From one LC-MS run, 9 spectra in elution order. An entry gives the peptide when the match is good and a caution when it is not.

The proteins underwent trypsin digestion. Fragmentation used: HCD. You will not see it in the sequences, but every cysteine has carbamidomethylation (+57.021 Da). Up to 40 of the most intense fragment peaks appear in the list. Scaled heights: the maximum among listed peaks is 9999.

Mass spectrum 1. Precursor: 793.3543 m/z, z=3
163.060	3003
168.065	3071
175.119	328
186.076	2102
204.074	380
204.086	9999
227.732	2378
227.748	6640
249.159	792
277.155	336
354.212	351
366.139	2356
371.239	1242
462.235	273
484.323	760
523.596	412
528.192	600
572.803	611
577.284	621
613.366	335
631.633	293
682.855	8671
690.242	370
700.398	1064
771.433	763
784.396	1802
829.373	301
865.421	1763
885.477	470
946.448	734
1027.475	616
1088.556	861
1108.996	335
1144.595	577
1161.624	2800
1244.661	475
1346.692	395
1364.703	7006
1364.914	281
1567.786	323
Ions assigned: HexNAc-2H2O oxonium = 168.065, y(1) = 175.119, HexNAc-H2O oxonium = 186.076, HexNAc oxonium = 204.086, a(2) = 249.159, b(2) = 277.155, y(3)-NH3 = 354.212, HexHexNAc oxonium = 366.139, y(3) = 371.239, b(4) = 462.235, y(4) = 484.323, Hex2HexNAc oxonium = 528.192, Y3 3+ = 577.284, y(5) = 613.366, Y1 2+ = 682.855, y(6) = 700.398, y(7) = 771.433, Y2 2+ = 784.396, Y3 2+ = 865.421, y(8) = 885.477, Y4 2+ = 946.448, Y5 2+ = 1027.475, Y0 = 1161.624, Y1 = 1364.703, Y2 = 1567.786
Match: IYN(HexNAc2Hex5)ASELPVR 90%
Calculated monoisotopic mass: 2377.0418 Da

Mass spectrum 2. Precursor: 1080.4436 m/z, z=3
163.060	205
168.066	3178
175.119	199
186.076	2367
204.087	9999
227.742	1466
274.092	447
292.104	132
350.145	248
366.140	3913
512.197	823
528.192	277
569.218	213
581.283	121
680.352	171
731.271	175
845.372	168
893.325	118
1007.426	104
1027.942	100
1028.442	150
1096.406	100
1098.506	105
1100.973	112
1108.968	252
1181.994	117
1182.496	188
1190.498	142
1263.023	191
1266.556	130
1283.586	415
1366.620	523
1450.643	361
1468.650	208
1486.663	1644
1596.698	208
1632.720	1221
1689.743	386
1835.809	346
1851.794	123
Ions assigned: HexNAc-2H2O oxonium = 168.066, y(1) = 175.119, HexNAc-H2O oxonium = 186.076, HexNAc oxonium = 204.087, HexHexNAc oxonium = 366.140, HexHexNAcFuc oxonium = 512.197, Hex2HexNAc oxonium = 528.192, y(4) = 581.283, y(5) = 680.352, Y2 2+ = 845.372, Y4 2+ = 1007.426, y(9) = 1098.506, Y0 = 1283.586, Y1 = 1486.663, Y1+Fuc = 1632.720, Y2 = 1689.743, Y2+Fuc = 1835.809, Y3 = 1851.794
Match: NATGMEVGWYR plus an N-glycan near 1956 Da; its composition is open 90%

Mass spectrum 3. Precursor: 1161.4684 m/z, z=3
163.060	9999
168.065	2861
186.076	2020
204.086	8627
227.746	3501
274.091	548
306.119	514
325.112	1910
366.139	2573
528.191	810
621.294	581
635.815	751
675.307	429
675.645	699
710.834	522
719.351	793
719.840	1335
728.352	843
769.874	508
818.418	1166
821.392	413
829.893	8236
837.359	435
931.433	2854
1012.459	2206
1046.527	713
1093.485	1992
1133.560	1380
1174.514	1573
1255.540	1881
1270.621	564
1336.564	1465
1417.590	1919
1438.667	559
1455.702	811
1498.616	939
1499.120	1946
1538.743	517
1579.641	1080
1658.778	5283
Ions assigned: HexNAc-2H2O oxonium = 168.065, HexNAc-H2O oxonium = 186.076, HexNAc oxonium = 204.086, b(3)-NH3 = 306.119, HexHexNAc oxonium = 366.139, Hex2HexNAc oxonium = 528.191, Y2 3+ = 621.294, y(10) 2+ = 635.815, Y3 3+ = 675.307, Y3 3+ 13C = 675.645, y(5) = 719.351, Y0 2+ = 728.352, y(6) = 818.418, Y1 2+ = 829.893, Y2 2+ = 931.433, Y3 2+ = 1012.459, y(8) = 1046.527, Y4 2+ = 1093.485, y(9) = 1133.560, Y5 2+ = 1174.514, y(10) = 1270.621, Y0 = 1455.702, Y1 = 1658.778
Match: ANHSLDVSFYFR, glycosylated (about 2027 Da of glycan, composition uncertain) 90%

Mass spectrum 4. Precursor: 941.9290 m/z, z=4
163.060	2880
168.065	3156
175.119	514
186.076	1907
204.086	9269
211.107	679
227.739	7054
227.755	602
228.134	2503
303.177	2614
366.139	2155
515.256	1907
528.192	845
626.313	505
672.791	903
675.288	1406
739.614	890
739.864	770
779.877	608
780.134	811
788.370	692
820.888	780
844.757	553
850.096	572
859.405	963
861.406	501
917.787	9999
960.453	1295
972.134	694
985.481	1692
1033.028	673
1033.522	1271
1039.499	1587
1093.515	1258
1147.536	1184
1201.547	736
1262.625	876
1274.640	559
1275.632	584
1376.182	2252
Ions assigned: HexNAc-2H2O oxonium = 168.065, y(1) = 175.119, HexNAc-H2O oxonium = 186.076, HexNAc oxonium = 204.086, b(2)-NH3 = 211.107, b(2) = 228.134, y(3) = 303.177, HexHexNAc oxonium = 366.139, y(5) = 515.256, Hex2HexNAc oxonium = 528.192, y(6) = 675.288, Y3 4+ = 779.877, Y3 4+ 13C = 780.134, y(7) = 788.370, Y0 3+ = 850.096, y(8) = 859.405, Y1 3+ = 917.787, y(9) = 960.453, Y2 3+ = 985.481, Y3 3+ = 1039.499, Y4 3+ = 1093.515, Y5 3+ = 1147.536, Y0 2+ = 1274.640, Y1 2+ = 1376.182
Match: VQLESQVHGVHFN(HexNAc2Hex5)ITAICPDGAR 90%
Calculated monoisotopic mass: 3763.6881 Da

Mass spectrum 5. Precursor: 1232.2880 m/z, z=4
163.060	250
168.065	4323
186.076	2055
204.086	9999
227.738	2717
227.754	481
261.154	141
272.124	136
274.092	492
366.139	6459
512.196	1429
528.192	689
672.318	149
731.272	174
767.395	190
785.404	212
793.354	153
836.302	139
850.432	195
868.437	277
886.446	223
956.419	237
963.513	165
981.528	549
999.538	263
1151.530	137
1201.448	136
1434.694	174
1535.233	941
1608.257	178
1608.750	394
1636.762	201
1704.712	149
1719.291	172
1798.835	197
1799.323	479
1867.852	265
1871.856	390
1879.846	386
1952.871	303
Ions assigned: HexNAc-2H2O oxonium = 168.065, HexNAc-H2O oxonium = 186.076, HexNAc oxonium = 204.086, y(2) = 261.154, b(3) = 272.124, NeuAc-H2O oxonium = 274.092, HexHexNAc oxonium = 366.139, HexHexNAcFuc oxonium = 512.196, Hex2HexNAc oxonium = 528.192, b(7) = 672.318, b(8)-H2O = 767.395, b(8) = 785.404, y(7) = 793.354, b(9)-H2O = 868.437, b(9) = 886.446, y(8) = 956.419, b(10)-H2O = 981.528, b(10) = 999.538, Y1 2+ = 1535.233, Y1+Fuc 2+ = 1608.257, Y1+Fuc 2+ 13C = 1608.750, Y2 2+ = 1636.762, Y4 2+ = 1798.835, Y4 2+ 13C = 1799.323, y(18) = 1867.852, Y5 2+ = 1879.846
Match: AEALGETLTLPGLVSADN(HexNAc4Hex5Fuc1NeuAc1)GTYTCEAANK 90%
Calculated monoisotopic mass: 4925.1052 Da

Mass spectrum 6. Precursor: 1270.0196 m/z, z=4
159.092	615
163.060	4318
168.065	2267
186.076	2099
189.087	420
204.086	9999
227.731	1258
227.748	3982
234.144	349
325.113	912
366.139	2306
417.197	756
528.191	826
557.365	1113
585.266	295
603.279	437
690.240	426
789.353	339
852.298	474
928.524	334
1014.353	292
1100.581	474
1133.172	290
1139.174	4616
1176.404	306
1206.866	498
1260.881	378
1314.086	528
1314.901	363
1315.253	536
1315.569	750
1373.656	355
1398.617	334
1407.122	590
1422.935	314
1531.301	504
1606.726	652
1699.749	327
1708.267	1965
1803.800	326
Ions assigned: immonium W = 159.092, HexNAc-2H2O oxonium = 168.065, HexNAc-H2O oxonium = 186.076, b(2) = 189.087, HexNAc oxonium = 204.086, y(2) = 234.144, HexHexNAc oxonium = 366.139, b(4) = 417.197, Hex2HexNAc oxonium = 528.191, y(5) = 557.365, b(5)-H2O = 585.266, b(5) = 603.279, b(6) = 789.353, y(8) = 928.524, y(10) = 1100.581, Y1 3+ = 1139.174, Y2 3+ = 1206.866, Y3 3+ = 1260.881, Y4 3+ = 1314.901, y(13) = 1373.656, y(24) 2+ = 1398.617, Y0 2+ = 1606.726, Y1 2+ = 1708.267
Match: TSLDWWTTDTCNMINGTDGDSFHPLISK plus an N-glycan near 1865 Da; its composition is open 90%

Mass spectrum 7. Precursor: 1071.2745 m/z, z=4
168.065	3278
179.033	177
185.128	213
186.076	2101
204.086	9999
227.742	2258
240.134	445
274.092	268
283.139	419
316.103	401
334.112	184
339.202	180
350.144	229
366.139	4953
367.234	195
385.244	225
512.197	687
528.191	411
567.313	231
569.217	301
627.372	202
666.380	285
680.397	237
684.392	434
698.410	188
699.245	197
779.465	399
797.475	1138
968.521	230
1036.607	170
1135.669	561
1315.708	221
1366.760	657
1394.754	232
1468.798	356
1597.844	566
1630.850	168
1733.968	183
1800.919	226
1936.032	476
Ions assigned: nothing assigned
Match: none found

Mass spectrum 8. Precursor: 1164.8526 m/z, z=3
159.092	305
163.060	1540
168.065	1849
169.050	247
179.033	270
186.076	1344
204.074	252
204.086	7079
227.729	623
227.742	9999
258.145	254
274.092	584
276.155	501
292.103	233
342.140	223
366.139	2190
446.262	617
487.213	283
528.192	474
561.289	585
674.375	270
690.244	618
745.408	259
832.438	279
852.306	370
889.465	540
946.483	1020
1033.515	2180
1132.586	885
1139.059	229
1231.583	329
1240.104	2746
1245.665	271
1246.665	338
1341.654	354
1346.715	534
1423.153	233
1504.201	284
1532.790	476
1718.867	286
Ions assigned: immonium W = 159.092, HexNAc-2H2O oxonium = 168.065, HexNAc-H2O oxonium = 186.076, HexNAc oxonium = 204.086, y(2)-H2O = 258.145, y(2) = 276.155, HexHexNAc oxonium = 366.139, y(4) = 446.262, b(5) = 487.213, Hex2HexNAc oxonium = 528.192, y(5) = 561.289, y(6) = 674.375, y(7) = 745.408, y(8) = 832.438, y(9) = 889.465, y(10) = 946.483, y(11) = 1033.515, y(12) = 1132.586, Y1 2+ = 1240.104, y(13) = 1245.665, y(13) 13C = 1246.665, Y2 2+ = 1341.654, y(14) = 1346.715, y(15) = 1532.790, y(16) = 1718.867
Match: NATEAAWWTLVSGGSALDAVEK carrying about 1216 Da of N-glycan of unsettled composition 90%

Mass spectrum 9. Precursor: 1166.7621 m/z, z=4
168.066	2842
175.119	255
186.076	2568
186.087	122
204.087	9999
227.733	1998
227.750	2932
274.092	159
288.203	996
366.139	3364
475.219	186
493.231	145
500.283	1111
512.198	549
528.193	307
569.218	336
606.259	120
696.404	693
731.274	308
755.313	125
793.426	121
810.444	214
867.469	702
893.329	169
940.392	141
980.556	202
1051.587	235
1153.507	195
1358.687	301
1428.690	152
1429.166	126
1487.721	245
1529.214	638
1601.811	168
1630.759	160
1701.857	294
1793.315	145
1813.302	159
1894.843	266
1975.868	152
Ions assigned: HexNAc-2H2O oxonium = 168.066, y(1) = 175.119, HexNAc-H2O oxonium = 186.076, internal GQ = 186.087, HexNAc oxonium = 204.087, y(2) = 288.203, HexHexNAc oxonium = 366.139, b(4)-H2O = 475.219, b(4) = 493.231, y(4) = 500.283, HexHexNAcFuc oxonium = 512.198, Hex2HexNAc oxonium = 528.193, b(5)-H2O = 606.259, y(6) = 696.404, b(6) = 755.313, y(7)-NH3 = 793.426, y(7) = 810.444, y(8) = 867.469, b(8) = 940.392, y(9) = 980.556, y(10) = 1051.587, b(10) = 1153.507, y(12) = 1358.687, y(13) = 1487.721, Y1 2+ = 1529.214, Y2 2+ = 1630.759, y(15) = 1701.857
Match: DIYTMMGQN(HexNAc5Hex4Fuc1)VTLECFALGNPVPDIR 90%
Calculated monoisotopic mass: 4663.0160 Da